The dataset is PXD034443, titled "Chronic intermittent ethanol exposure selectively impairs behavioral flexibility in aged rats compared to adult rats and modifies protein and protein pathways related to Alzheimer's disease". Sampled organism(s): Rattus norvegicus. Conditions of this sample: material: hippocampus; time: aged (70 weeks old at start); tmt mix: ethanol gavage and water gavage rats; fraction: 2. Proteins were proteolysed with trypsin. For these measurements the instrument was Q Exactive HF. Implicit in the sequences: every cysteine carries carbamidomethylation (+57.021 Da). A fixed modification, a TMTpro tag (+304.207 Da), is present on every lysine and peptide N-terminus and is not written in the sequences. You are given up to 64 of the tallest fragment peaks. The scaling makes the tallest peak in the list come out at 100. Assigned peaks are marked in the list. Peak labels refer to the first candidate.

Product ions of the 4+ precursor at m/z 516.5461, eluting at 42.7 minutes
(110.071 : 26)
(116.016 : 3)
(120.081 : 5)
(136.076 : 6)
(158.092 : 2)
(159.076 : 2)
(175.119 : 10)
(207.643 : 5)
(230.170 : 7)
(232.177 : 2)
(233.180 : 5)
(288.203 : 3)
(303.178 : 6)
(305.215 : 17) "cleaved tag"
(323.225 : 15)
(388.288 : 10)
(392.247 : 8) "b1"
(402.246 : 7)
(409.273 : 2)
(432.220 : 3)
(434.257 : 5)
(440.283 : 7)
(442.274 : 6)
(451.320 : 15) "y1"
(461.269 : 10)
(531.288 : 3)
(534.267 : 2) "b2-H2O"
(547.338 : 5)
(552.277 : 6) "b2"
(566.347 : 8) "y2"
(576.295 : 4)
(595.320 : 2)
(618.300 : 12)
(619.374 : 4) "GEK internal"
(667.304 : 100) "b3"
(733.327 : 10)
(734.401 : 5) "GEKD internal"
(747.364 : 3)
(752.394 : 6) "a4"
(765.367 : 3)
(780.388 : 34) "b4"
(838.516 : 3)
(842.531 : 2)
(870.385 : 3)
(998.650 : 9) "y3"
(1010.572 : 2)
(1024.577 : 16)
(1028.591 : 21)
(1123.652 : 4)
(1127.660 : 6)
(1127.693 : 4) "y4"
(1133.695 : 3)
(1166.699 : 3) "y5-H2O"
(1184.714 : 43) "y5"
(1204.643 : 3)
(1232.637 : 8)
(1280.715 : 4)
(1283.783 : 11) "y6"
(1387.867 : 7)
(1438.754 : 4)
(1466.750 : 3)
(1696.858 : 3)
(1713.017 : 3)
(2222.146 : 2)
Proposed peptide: SCDLVGEKDK (0.99)
Formula: C70[13C]21H154N16[15N]6O28S
Calculated mass: 2062.1550 Da
Mass error: +0.1 ppm
Bond coverage: 9 of 9
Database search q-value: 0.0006
Source protein: Cation-dependent mannose-6-phosphate receptor (M6pr, Q6AY20)
Position in protein: 32-41
Order not shown by the fragments: none